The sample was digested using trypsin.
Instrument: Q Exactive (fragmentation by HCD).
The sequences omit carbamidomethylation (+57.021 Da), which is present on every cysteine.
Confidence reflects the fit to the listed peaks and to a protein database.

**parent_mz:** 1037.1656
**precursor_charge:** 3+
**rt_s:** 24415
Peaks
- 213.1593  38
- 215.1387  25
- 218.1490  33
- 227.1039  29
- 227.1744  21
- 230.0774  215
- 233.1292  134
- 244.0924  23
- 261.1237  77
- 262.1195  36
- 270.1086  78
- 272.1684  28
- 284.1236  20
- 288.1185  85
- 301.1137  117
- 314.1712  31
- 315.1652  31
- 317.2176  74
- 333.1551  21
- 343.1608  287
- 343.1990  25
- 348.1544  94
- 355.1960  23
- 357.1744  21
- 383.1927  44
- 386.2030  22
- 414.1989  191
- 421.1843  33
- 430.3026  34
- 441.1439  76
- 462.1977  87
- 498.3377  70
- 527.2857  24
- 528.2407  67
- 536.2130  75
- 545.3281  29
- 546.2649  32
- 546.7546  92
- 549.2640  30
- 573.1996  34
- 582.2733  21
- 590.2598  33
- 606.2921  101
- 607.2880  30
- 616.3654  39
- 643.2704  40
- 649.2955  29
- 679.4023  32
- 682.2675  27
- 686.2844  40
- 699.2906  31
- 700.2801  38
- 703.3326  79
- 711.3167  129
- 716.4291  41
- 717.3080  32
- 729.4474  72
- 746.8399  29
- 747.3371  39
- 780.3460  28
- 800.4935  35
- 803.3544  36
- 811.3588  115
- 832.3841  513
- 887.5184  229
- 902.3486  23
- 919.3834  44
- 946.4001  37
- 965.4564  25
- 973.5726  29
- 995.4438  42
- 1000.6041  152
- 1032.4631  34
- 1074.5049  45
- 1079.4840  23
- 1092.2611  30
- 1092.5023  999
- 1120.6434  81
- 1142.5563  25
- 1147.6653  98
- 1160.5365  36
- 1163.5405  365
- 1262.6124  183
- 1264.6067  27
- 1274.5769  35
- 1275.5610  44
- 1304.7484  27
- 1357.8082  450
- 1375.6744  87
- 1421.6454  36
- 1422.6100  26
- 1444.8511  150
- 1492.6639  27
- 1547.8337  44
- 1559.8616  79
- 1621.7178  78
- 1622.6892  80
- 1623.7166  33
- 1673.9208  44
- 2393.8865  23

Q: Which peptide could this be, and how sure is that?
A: NDIANDFELQNFAEILVAPYPEGCEIK
Conf.: confident

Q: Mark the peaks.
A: 213.16: int LV, 227.10: int PE, 227.17: int IL, 230.08: b2, 233.13: int PY-CO, 261.12: int PY, 262.12: int NF, 284.12: int PEG, 301.11: int AND, 314.17: int AEI, 315.17: a3, 333.16: int NFA, 343.16: b3, 348.15: int FAE, 386.20: a4, 414.20: b4, 462.20: int NFAE, 528.24: b5, 546.75: y9++, 549.26: y4, 573.20: int PEGCE, 582.27: y10++, 606.29: y5, 643.27: b6, 686.28: int PEGCEI, 832.38: y7, 902.35: b8-NH3, 919.38: b8, 995.44: y8, 1032.46: b9, 1074.50: y9-H2O, 1092.50: y9, 1160.54: b10, 1163.54: y10, 1262.61: y11, 1274.58: b11, 1375.67: y12, 1421.65: b12, 1492.66: b13, 1621.72: b14
Probable co-eluting peptide: AESLNDSPLFISALADIVAK/2 at m/z 1037.56, with 218.15: y2, 288.12: b3, 317.22: y3, 430.30: y4, 545.33: y5, 616.37: y6, 717.31: b7, 729.45: y7, 800.49: y8, 887.52: y9, 1000.60: y10, 1147.67: y11, 1357.81: y13, 1559.86: y15, 1673.92: y16